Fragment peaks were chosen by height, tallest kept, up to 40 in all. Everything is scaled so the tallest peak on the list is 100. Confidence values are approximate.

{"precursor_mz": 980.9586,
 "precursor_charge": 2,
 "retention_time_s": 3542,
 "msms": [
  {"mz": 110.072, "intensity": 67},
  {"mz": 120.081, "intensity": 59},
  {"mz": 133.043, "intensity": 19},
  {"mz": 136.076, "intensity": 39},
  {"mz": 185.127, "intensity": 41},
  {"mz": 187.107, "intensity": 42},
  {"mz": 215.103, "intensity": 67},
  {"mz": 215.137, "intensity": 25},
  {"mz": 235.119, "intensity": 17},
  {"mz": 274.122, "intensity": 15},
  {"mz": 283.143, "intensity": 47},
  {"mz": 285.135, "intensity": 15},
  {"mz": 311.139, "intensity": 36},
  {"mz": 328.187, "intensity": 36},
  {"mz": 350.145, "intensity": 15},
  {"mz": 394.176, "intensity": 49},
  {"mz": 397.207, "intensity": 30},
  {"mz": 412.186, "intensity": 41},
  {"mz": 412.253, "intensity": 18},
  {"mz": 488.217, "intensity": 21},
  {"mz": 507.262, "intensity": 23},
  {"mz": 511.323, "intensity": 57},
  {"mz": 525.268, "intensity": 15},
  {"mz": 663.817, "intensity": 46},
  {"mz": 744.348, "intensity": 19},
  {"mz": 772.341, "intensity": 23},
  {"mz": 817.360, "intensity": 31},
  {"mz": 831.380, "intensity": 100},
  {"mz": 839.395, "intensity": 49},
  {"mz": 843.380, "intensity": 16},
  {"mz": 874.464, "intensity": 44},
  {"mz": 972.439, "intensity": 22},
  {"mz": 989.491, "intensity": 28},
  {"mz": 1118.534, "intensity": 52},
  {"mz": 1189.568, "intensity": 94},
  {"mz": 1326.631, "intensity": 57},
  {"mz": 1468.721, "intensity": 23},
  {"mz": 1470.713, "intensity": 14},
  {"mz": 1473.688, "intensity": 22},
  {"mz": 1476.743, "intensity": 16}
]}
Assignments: 110.072 is imm H, 120.081 is imm F, 133.043 is imm C(cam), 185.127 is y_1, 187.107 is a_2, 215.103 is b_2, 274.122 is internal IC(+57.02), 285.135 is internal FH, 328.187 is b_3, 412.253 is y_3, 488.217 is b_4, 511.323 is y_4, 663.817 is y_11(2+), 744.348 is a_6, 772.341 is b_6, 817.360 is y_13(2+), 843.380 is b_7, 874.464 is y_7, 989.491 is y_8, 1118.534 is y_9, 1189.568 is y_10, 1326.631 is y_11, 1473.688 is y_12
Best match: DVIC(+57.02)FHAEDFTDVVQR(+10.01)
Confidence in the match: near certain, 99%
Chemical formula: C79[13C]6H127N19[15N]4O28S
Error: +0.1 ppm
Intensity explained: 61%
Bond coverage: 11 of 15
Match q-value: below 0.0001
Protein: Lysine-specific demethylase 9 (RSBN1, Q5VWQ0)
Observed mass: 1959.903 Da
Residues the ladder does not order: D1-V2, F10-D12, V14-Q15

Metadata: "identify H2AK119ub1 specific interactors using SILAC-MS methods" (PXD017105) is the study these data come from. Species sampled: Homo sapiens. Conditions of this sample: strain: HEK293T; material: nuclear extract pull-down; extract: mononucleosome pull-down, in-gel digest; bait: H2AK119ub1 mononucleosome and unmodified H2A mononucleosome mixed. Protease used: trypsin. For these measurements the instrument was Q Exactive and fragmentation was done by HCD.